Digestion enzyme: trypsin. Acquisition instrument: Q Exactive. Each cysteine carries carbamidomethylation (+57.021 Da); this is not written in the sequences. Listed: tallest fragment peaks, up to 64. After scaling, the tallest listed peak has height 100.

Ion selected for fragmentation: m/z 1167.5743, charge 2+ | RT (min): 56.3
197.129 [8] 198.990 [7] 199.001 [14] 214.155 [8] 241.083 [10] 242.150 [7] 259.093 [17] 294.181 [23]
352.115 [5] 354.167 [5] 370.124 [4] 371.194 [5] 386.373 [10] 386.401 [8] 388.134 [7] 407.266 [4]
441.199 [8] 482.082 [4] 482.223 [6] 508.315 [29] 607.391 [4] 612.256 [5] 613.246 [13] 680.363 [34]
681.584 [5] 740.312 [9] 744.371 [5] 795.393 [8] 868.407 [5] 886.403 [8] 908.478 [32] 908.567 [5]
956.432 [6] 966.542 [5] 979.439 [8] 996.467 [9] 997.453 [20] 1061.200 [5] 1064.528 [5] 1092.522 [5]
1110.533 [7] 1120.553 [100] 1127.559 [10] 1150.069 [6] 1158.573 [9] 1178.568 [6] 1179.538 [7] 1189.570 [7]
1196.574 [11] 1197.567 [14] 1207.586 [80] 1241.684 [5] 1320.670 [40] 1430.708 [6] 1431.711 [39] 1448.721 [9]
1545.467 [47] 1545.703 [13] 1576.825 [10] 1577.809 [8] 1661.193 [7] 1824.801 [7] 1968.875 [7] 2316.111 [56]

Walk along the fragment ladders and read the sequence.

The 2+ precursor ion, m/z 1167.5743, has neutral mass 2333.134 Da.

Stepping through the y ions from the C-terminus, beginning from water plus a proton (19.018):
y2 294.181: +275.163 = a gap that could be F + K
y3 407.266: +113.085 = L/I
y4 508.315: +101.049 = T
y6 680.363: +172.048 = a gap that could be D + G
y7 795.393: +115.030 = D
y8 908.478: +113.085 = L/I
y10 1120.553: +212.075 = a gap that could be D + P
y11 1207.586: +87.033 = S
y12 1320.670: +113.084 = L/I
y13 1448.721: +128.051 = Q
y14 1576.825: +128.104 = K
Last y ion to MH+: 757.32 = a stretch that the mass alone does not identify

b ions read from the N-terminal end; the starting point is a proton (1.007):
b2 242.150: +241.143 = a gap that could be L/I + Q
b3 371.194: +129.044 = E
b? 1127.559: +756.365 = a stretch that the mass alone does not identify

From b 371.194, y 1576.825 and the neutral mass: 387.13 = a stretch that the mass alone does not identify

Combined: [gap 241.143]E[gap 387.13]KQLS[gap 212.075]LD[gap 172.048]TL[gap 275.163]. These steps give only the mass of each gap. Read L as L or I.

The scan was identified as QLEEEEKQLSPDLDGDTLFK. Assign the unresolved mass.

QL accounts for the 241.143 gap (calc. 241.143).
EEE accounts for the 387.13 gap (calc. 387.128).
PD accounts for the 212.075 gap (calc. 212.080).
GD accounts for the 172.048 gap (calc. 172.048).
FK accounts for the 275.163 gap (calc. 275.163).
The peptide's calculated mass is 2333.127 Da.

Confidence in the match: 0.99
Fragment ions: 294.181 [y2], 407.266 [y3], 508.315 [y4], 680.363 [y6], 795.393 [y7], 908.478 [y8], 1120.553 [y10], 1207.586 [y11], 1320.670 [y12], 1448.721 [y13], 1576.825 [y14], 242.150 [b2], 371.194 [b3], 1127.559 [b9], 1189.570 [y11-H2O], 1430.708 [y13-H2O], 1431.711 [y13-NH3], 354.167 [b3-NH3], 482.223 [b4-H2O], 612.256 [b5-NH3], 740.312 [b6-H2O], 868.407 [b7-H2O], 996.467 [b8-H2O], 997.453 [b8-NH3], 1110.533 [b9-NH3], 1196.574 [b10-H2O], 1197.567 [b10-NH3], 214.155 [a2], 1158.573 [parent-H2O^2], 241.083 [int(EE-H2O)], 259.093 [int(EE)], 370.124 [int(EEE-H2O)], 388.134 [int(EEE)], 441.199 [int(PDLD)], 613.246 [int(PDLDGD)]